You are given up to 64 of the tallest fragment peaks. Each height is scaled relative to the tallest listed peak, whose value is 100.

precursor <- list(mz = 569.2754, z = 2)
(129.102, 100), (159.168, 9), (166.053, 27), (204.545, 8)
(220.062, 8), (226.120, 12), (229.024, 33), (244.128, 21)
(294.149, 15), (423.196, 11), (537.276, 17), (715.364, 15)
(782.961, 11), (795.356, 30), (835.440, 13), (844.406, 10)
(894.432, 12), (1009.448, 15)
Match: KDVGSLDEKM(+15.99)
Confidence: 99%
Other contenders: none close
Modifications: oxidation on M10; Calculated monoisotopic mass: 1136.5383 Da; Precursor mass error: -1.8 ppm; Explained intensity: 50%; Protein: Protein S100-A13 (S100A13, Q99584); Precursor neutral mass: 1136.536 Da
Peak identities:
m/z 166.053: y_1
m/z 226.120: b_2-H2O
m/z 244.128: b_2
m/z 294.149: y_2
m/z 423.196: y_3
m/z 537.276: parent-CH4SO 2+
m/z 715.364: b_7
m/z 795.356: y_7
m/z 844.406: b_8
m/z 894.432: y_8
m/z 1009.448: y_9

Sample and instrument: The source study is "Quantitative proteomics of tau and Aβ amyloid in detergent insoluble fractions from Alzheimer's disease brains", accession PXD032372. The biological source of the sample is Homo sapiens. The sample: material: frontal cortex; clinical group: Alzheimer's disease. The digesting enzyme was Lys-N. Recorded with HCD fragmentation (instrument: Orbitrap Eclipse).